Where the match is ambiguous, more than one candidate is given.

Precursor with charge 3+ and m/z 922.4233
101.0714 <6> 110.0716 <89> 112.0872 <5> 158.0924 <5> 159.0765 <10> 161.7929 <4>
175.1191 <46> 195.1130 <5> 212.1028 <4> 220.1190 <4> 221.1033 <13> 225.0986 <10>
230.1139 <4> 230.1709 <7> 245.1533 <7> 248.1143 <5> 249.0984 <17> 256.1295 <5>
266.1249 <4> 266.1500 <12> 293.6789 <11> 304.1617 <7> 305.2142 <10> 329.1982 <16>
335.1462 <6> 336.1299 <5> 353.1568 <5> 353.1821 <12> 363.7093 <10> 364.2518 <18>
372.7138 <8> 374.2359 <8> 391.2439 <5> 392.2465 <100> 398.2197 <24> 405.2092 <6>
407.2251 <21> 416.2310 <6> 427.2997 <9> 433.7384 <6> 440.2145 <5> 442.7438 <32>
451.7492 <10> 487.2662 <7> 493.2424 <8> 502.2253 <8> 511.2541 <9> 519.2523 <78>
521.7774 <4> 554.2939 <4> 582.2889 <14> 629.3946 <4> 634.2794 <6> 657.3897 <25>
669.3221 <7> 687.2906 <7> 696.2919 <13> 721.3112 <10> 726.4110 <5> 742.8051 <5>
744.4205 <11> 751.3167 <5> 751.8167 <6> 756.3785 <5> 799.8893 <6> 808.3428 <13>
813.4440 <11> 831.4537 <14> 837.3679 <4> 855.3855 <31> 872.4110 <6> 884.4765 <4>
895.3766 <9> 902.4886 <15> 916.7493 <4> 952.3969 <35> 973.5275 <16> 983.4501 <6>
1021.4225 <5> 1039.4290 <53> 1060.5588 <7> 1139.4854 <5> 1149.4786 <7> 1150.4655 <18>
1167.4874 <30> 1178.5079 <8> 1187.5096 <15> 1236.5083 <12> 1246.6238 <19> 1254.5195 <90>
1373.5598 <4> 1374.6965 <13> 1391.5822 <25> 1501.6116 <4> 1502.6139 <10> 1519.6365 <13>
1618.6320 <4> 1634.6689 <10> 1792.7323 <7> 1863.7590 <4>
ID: [TMTpro]-SPPASSAASADQHSQSGSSSDNTER
Match probability: 99%
Alternative assignments: none
Mods: a TMTpro tag on the N-terminus
Chemical formula: C102[13C]7H174N34[15N]2O48
Calculated monoisotopic mass: 2764.2457 Da
Precursor mass error: +0.9 ppm
Explained intensity: 75%
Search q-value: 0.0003
Protein match: YY1-associated factor 2 (YAF2, Q8IY57)
Position in protein: 136-160
Peak assignments: 101.0714 Q immonium, 110.0716 H immonium, 112.0872 R-NH3 immonium, 158.0924 y1-NH3, 159.0765 int(AS), 175.1191 y1, 195.1130 int(PP), 212.1028 int(SAA-H2O), 225.0986 int(HS), 230.1139 int(SAA), 256.1295 int(PAS), 266.1249 int(QH), 266.1500 int(PPA), 304.1617 y2, 305.2142 intact tag, 335.1462 int(QHS-H2O), 353.1568 int(QHS), 353.1821 int(PPAS), 364.2518 a1, 392.2465 b1, 405.2092 y3, 440.2145 int(PPASS), 502.2253 y4-NH3, 511.2541 int(PPASSA), 519.2523 y4, 629.3946 a4, 634.2794 y5, 657.3897 b4, 687.2906 y13-H2O++, 696.2919 y13++, 721.3112 y6, 726.4110 b5-H2O, 744.4205 b5, 751.3167 y14-H2O++, 751.8167 y14-H2O++ 13C, 756.3785 b13++, 799.8893 b14++, 808.3428 y7, 813.4440 b6-H2O, 831.4537 b6, 884.4765 b7-H2O, 895.3766 y8, 902.4886 b7, 916.7493 parent-NH3+++, 952.3969 y9, 973.5275 b8, 1021.4225 y10-H2O, 1039.4290 y10, 1060.5588 b9, 1149.4786 y11-H2O, 1150.4655 y11-NH3, 1167.4874 y11, 1178.5079 y24-H2O++, 1187.5096 y24++, 1236.5083 y12-H2O, 1246.6238 b11, 1254.5195 y12, 1373.5598 y13-H2O, 1391.5822 y13, 1502.6139 y14-NH3, 1519.6365 y14, 1634.6689 y15, 1792.7323 y17, 1863.7590 y18

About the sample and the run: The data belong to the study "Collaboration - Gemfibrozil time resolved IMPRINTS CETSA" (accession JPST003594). Derived from Homo sapiens. Protease used: trypsin. Acquisition details: instrument Q Exactive, fragmentation HCD.